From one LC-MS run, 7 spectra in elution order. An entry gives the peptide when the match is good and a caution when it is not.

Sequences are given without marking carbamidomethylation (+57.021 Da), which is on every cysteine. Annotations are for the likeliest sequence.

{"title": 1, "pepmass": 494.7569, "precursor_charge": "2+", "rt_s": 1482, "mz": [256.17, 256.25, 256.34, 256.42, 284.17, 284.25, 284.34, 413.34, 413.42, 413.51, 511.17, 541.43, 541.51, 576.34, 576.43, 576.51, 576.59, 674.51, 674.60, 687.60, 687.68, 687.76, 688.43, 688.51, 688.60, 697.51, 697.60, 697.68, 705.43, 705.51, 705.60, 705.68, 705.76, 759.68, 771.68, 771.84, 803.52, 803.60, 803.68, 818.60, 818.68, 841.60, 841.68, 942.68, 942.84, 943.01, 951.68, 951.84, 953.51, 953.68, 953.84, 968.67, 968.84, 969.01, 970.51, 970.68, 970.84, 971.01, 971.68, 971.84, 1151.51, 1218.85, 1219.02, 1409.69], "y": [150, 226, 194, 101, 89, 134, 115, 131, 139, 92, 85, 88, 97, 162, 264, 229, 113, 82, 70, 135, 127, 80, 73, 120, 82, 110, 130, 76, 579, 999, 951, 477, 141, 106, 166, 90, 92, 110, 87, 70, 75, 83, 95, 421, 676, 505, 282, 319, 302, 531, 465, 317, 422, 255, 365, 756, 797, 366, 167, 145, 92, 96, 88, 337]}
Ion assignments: 576.43 y5; 705.51 y6; 818.68 y7; 284.25 b3; 413.42 b4; 256.25 a3
Top candidate: GIIEGSEQR (prob. 40%)

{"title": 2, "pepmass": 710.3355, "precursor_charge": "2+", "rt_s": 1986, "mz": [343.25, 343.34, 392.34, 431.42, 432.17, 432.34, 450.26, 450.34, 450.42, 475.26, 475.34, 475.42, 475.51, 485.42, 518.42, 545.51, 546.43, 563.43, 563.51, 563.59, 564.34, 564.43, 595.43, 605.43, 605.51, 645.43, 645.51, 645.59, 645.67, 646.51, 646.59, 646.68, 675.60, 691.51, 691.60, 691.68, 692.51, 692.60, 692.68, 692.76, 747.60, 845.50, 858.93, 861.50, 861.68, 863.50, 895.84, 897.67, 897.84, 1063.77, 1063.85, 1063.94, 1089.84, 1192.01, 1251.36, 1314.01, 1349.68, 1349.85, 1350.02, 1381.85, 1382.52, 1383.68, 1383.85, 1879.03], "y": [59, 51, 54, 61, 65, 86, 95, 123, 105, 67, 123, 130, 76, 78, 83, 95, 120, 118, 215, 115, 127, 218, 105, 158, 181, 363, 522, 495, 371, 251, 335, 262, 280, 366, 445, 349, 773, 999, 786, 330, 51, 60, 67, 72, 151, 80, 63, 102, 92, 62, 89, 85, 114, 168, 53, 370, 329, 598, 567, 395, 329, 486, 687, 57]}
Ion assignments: none
Top candidate: unidentified

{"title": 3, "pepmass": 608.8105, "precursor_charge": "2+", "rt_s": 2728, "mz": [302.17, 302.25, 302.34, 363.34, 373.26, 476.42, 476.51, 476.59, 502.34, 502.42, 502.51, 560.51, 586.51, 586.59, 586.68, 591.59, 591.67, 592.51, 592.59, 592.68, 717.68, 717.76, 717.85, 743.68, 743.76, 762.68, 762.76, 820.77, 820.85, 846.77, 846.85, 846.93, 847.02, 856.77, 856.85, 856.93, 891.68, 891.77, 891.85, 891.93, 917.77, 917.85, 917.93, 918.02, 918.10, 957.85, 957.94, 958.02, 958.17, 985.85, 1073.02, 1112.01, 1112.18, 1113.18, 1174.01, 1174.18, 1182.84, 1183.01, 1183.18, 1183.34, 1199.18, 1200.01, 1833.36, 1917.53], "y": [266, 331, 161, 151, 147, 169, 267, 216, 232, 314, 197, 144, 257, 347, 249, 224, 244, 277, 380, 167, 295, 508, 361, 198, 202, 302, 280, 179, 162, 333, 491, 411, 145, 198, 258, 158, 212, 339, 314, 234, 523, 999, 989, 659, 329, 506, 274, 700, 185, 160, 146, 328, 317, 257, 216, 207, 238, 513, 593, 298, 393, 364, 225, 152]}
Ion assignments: none
Top candidate: no confident match

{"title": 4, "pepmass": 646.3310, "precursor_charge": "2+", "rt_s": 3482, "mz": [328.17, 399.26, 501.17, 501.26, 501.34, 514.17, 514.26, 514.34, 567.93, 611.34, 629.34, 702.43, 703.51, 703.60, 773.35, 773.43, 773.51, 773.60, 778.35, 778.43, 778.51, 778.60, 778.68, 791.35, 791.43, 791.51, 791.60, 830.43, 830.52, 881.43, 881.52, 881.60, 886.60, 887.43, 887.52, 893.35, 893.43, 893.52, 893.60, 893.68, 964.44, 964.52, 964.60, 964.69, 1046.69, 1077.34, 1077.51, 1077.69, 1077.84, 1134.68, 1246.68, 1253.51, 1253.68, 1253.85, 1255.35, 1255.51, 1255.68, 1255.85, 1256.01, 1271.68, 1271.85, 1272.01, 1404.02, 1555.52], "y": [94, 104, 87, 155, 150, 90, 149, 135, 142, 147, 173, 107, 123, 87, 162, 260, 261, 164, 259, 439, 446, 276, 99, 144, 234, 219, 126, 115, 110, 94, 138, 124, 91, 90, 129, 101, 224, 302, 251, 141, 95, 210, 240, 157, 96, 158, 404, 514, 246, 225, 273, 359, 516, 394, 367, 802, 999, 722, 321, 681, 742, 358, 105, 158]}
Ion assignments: none
Top candidate: no peptide assigned

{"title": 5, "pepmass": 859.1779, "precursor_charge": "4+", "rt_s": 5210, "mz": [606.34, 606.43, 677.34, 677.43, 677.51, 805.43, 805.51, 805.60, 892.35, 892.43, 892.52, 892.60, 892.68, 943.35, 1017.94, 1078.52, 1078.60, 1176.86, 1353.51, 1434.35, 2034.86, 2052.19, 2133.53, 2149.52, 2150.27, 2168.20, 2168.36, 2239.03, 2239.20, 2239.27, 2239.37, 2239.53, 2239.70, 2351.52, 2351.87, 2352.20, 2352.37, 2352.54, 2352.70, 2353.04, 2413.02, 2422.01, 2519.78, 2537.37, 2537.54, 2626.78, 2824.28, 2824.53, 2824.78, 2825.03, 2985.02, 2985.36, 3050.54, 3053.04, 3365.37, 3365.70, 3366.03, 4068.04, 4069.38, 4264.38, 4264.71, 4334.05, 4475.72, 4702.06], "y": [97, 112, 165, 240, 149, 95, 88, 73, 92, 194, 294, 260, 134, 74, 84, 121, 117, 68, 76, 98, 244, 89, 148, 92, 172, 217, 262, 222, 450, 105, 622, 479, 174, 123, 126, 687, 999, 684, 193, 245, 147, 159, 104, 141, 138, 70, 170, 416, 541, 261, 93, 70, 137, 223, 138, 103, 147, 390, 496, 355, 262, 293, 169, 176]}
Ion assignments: none
Top candidate: unassigned

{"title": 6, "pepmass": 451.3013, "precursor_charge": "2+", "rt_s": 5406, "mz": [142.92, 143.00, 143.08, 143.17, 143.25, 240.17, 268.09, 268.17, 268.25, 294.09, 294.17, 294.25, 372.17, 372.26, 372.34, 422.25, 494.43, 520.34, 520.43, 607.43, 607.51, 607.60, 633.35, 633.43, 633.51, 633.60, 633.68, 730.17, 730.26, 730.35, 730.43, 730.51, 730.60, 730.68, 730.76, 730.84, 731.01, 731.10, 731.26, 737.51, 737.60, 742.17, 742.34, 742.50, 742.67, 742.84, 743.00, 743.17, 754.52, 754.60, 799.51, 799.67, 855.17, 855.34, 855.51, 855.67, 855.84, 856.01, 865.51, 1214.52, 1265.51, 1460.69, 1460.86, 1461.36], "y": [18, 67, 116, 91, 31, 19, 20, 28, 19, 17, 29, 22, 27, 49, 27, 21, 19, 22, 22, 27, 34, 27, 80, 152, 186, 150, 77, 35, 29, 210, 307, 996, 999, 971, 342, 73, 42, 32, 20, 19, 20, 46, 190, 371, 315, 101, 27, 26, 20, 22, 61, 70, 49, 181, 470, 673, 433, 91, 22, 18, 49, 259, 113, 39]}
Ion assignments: none
Top candidate: no reliable match

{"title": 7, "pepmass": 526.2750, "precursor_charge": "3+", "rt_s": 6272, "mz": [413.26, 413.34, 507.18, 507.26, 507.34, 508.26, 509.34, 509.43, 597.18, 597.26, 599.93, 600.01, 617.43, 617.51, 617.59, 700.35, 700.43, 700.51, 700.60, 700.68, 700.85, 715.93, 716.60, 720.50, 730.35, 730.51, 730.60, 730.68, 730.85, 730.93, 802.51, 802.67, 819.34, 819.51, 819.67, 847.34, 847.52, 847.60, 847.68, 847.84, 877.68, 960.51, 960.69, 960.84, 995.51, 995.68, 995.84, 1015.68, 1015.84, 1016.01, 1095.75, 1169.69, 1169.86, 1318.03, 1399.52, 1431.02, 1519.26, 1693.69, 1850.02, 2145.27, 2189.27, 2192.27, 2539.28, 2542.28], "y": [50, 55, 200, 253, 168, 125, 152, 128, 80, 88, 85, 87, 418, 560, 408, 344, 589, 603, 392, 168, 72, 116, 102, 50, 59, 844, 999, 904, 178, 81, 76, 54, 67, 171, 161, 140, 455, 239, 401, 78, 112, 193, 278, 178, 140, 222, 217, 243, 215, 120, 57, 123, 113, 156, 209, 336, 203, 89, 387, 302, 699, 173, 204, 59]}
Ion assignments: 617.51 y5; 730.60 y6; 877.68 y7; 700.51 b6; 847.52 b7; 960.69 b8; 1431.02 b12; 715.93 b12^2; 1318.03 b11 or y11-NH3
Top candidate: IEEVNDFLDEIIK (prob. 80%)

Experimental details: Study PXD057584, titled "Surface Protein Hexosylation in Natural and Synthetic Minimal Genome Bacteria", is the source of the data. Organisms in this study: Mycoplasmoides genitalium G37 and Mycoplasma mycoides subsp. capri str. GM12. The study tests whether the surface protein hexosylation system, which uses hexoses cleaved from exogenous oligosaccharides, is conserved in minimal-genome mycoplasmas, including the synthetic minimal bacterium JCVI-Syn3A. Membrane-enriched proteins were digested and analysed by LC-MS/MS to find hexosylated peptides and sites. Stationary-phase cells grown in SP4 with maltose, PBS-washed, osmotically lysed, membranes pelleted at 36,000 x g; Rapigest, reduction/alkylation, trypsin/Lys-C digest, C18 cleanup; nanoLC C18 on Orbitrap Velos Pro, top-18 CID DDA. Conditions of this sample: strain: JCVI-Syn3A; material: membrane-enriched cell fraction; genotype: synthetic minimal genome; medium: SP4 medium with 3 mg/mL maltose; time: stationary phase; extract: trypsin/Lys-C digest, C18 cleanup. Protein cleavage by trypsin. Spectra from LTQ Orbitrap Velos Pro. Fragment tolerance: 0.5 m/z.